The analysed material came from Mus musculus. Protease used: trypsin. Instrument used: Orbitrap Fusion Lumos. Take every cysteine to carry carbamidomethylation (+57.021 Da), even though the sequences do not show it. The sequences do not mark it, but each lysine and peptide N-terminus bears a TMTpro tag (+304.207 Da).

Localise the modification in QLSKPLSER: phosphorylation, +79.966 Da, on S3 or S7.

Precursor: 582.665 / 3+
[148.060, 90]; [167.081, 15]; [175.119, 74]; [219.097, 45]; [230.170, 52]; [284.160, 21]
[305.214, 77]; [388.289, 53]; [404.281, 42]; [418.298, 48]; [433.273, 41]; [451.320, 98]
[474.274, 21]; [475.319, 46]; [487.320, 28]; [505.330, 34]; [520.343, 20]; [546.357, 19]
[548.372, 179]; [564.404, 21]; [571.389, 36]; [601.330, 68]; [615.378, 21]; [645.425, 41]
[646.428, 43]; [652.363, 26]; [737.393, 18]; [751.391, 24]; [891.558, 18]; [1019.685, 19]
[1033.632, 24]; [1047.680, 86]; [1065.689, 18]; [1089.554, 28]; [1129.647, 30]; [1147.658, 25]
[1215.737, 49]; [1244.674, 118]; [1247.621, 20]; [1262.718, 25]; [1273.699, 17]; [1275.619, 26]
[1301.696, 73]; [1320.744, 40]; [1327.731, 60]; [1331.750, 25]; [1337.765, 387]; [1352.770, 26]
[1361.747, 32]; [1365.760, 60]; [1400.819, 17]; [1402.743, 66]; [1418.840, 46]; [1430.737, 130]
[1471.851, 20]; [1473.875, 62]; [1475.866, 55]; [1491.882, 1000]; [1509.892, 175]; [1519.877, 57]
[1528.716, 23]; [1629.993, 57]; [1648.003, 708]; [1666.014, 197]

When tested against y5 at 601.330 and y6 at 1033.632, the placement at S3 holds and the placement at S7 does not. S3 carries the modification: QLS[+79.9663]KPLSER.

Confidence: firm
Assigned peaks: 175.119: y1, 305.214: cleaved tag, 433.273: b1, 546.357: b2, 601.330: y5, 615.378: b3-H3PO4, 1033.632: y6, 1047.680: b4-H3PO4, 1215.737: y8-H3PO4